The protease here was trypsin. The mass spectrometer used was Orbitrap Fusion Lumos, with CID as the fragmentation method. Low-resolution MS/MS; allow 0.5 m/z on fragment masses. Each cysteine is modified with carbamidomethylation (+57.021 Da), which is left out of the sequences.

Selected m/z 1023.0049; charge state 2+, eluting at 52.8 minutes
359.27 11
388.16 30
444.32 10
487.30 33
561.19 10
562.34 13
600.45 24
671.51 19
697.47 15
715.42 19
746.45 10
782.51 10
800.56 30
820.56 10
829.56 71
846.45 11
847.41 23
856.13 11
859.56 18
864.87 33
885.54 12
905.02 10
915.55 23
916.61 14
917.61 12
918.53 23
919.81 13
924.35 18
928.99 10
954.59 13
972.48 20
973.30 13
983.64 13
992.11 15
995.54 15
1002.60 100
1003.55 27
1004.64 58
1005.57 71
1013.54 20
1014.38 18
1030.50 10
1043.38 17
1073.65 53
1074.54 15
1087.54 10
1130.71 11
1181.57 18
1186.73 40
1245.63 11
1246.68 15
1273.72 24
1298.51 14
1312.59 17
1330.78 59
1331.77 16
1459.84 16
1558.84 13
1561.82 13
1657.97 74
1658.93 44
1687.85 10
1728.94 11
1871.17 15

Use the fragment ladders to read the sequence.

The uncharged mass of the precursor at m/z 1023.0049 (2+) is 2043.995 Da.

The y series goes from the C-terminus, and its starting value is water plus a proton (19.018):
y? 359.27: +340.25 = a gap, left open
y? 487.30: +128.03 = K/Q
y? 600.45: +113.15 = L/I
y? 671.51: +71.06 = A
y? 800.56: +129.05 = E
y? 915.55: +114.99 = D
y? 1002.60: +87.05 = S
y? 1073.65: +71.05 = A
y? 1186.73: +113.08 = L/I
y? 1273.72: +86.99 = S
y? 1330.78: +57.06 = G
y? 1459.84: +129.06 = E
y? 1657.97: +198.13 = maybe P + T, or V + V; order not shown
y? 1728.94: +70.97 = A
Step from the last y ion to MH+: 316.06 = maybe C(+57.02) + R; order not shown

b ladder, read from the N-terminal end, beginning with a proton (1.007):
b? 388.16: +387.15 = a gap, left open
b? 715.42: +327.26 = a gap, left open
b? 859.56: +144.14 = maybe G + S; order not shown
b? 972.48: +112.92 = L/I
b? 1130.71: +158.23 = maybe A + S, or G + T; order not shown
b? 1245.63: +114.92 = D
b? 1558.84: +313.21 = a gap, left open

These singly charged ions give only part of the sequence: [gap 316.06]A[gap 198.13]EGSLASDEAL(K/Q)[gap 340.25]. L = Leu or Ile.

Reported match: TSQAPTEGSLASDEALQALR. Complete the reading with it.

TSQ weighs 316.138, for the gap of 316.06.
PT weighs 198.100, for the gap of 198.13.
ALR weighs 340.222, for the gap of 340.25.
The whole peptide comes to 2044.007 Da, against 2043.995 measured.

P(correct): 90%
Peaks accounted for: 1002.60 y9; 1657.97 y16; 829.56 y16(2+); 1330.78 y13; 1073.65 y10; 1658.93 y16 M+1; 1186.73 y11; 487.30 y4; 864.87 y17(2+); 388.16 b4; 800.56 y7; 1003.55 y9 M+1; 1273.72 y12; 600.45 y5; 915.55 y8; 972.48 b10; 715.42 b7; 671.51 y6; 859.56 b9; 1331.77 y13 M+1; 1459.84 y14; 1074.54 y10 M+1; 697.47 b7-H2O; 916.61 y8 M+1; 973.30 b10 M+1; 1558.84 b16; 954.59 b10-H2O; 359.27 y3; 1728.94 y17; 856.13 y17-H2O(2+); 1130.71 b12; 1245.63 b13; 928.99 y18(2+); 782.51 y7-H2O